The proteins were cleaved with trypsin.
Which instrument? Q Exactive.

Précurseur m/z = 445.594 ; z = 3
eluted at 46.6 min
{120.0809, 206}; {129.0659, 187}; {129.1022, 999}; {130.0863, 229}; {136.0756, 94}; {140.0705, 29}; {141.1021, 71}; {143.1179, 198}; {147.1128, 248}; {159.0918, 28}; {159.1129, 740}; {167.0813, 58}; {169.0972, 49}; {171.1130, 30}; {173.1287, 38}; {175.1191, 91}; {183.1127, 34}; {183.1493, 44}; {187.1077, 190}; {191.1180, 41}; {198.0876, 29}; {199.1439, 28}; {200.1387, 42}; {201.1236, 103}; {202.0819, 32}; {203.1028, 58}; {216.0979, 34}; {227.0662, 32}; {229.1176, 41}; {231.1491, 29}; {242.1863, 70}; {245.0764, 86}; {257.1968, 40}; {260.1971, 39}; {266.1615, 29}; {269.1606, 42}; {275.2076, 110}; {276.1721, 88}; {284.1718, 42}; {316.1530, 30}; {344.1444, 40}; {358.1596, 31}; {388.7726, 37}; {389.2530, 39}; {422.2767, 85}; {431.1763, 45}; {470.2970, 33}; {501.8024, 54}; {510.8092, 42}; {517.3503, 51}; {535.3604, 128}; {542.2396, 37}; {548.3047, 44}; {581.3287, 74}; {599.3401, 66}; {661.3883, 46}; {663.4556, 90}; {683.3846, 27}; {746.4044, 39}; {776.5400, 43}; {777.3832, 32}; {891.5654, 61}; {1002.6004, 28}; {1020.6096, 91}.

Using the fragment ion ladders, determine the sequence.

The precursor ion (m/z 445.594, charge 3+) has a neutral mass of 1333.760 Da.

y series, reading in from the C-terminus, initial value water plus a proton (19.018):
y1 147.1128: +128.0950 = K
y2 275.2076: +128.0948 = K
y3 422.2767: +147.0691 = F
y4 535.3604: +113.0837 = L/I
y5 663.4556: +128.0952 = K
y6 776.5400: +113.0844 = L/I
y7 891.5654: +115.0254 = D
y8 1020.6096: +129.0442 = E
Step from the final y ion to the whole peptide (MH+): 314.16 = tentatively K + W, or Q + W, order unknown

b ions in order from the N-terminus, measured from a proton (1.007):
b? 129.0659: +128.0586 = tentatively Q, or A + G, order unknown
b? 216.0979: +87.0320 = S

Across the two ladders, b 216.0979 to the complement of y 1020.6096: 99.07 = V

The steps fix <gap 128.0586>SVEDLKLFKK, where a mass stands for residues that they leave open. Each L may be isoleucine.

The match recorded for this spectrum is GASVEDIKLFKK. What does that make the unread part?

GA weighs 128.059, for the gap of 128.0586.
Calculated mass 1333.761 Da; observed 1333.760 Da.

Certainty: 99%
Annotation:
| m/z | ion |
|---|---|
| 129.1022 | y1-H2O |
| 147.1128 | y1 |
| 130.0863 | y1-NH3 |
| 120.0809 | immonium F |
| 129.0659 | b2 |
| 535.3604 | y4 |
| 275.2076 | y2 |
| 1020.6096 | y8 |
| 663.4556 | y5 |
| 422.2767 | y3 |
| 891.5654 | y7 |
| 501.8024 | y8-H2O(2+) |
| 517.3503 | y4-H2O |
| 431.1763 | SVED internal |
| 776.5400 | y6 |
| 510.8092 | y8(2+) |
| 344.1444 | VED internal |
| 257.1968 | y2-H2O |
| 389.2530 | KLF internal |
| 388.7726 | y6(2+) |
| 216.0979 | b3 |
| 470.2970 | DIKL internal |
| 358.1596 | EDI internal |
| 316.1530 | SVE internal |
| 198.0876 | b3-H2O |
| 1002.6004 | y8-H2O |